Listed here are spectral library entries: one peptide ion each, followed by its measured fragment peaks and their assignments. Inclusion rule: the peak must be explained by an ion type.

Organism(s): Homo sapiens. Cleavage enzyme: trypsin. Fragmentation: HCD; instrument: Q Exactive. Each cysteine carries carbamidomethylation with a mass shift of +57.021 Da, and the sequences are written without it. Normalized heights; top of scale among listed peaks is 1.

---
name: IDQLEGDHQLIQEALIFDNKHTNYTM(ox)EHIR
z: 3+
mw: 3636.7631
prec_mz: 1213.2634
data:
- [101.07, 0.165, "imm. Q"]
- [175.12, 0.341, "y1"]
- [357.18, 0.603, "b3"]
- [425.26, 0.248, "y3"]
- [470.26, 0.162, "b4"]
- [659.30, 0.371, "y10^2+"]
- [723.35, 0.150, "y11^2+"]
- [748.37, 0.170, "y12-CH4SO^2+"]
- [760.37, 0.149, "b13^2+"]
- [771.35, 0.141, "b7"]
- [780.37, 0.469, "y12^2+"]
- [795.89, 0.244, "b14^2+"]
- [908.41, 0.336, "b8"]
- [911.42, 0.264, "y14^2+"]
- [1036.46, 0.420, "b9"]
- [1079.49, 0.256, "y8"]
- [1149.55, 0.344, "b10"]
- [1180.55, 0.651, "y9"]
- [1188.57, 0.150, "y19^2+"]
- [1191.93, 0.481, "prec-CH4SO^3+"]
- [1207.59, 1.000, "prec-NH3^3+"]
- [1220.61, 0.218, "b21-H2O^2+"]
- [1245.62, 0.287, "b11-NH3"]
- [1253.60, 0.405, "y10-CH4SO"]
- [1262.64, 0.439, "b11"]
- [1301.66, 0.168, "y21^2+"]
- [1302.16, 0.310, "y21^2+ 13C"]
- [1317.60, 0.499, "y10"]
- [1365.68, 0.162, "y22^2+"]
- [1390.69, 0.134, "b12"]
- [1434.21, 0.169, "y23^2+"]
- [1434.72, 0.361, "y23^2+ 13C"]
- [1519.74, 0.188, "b13"]
- [1590.77, 0.131, "b14"]
- [1591.78, 0.163, "b14 13C"]
- [1703.85, 0.179, "b15"]
- [1704.86, 0.208, "b15 13C"]
- [1816.95, 0.212, "b16"]
Conf.: 99%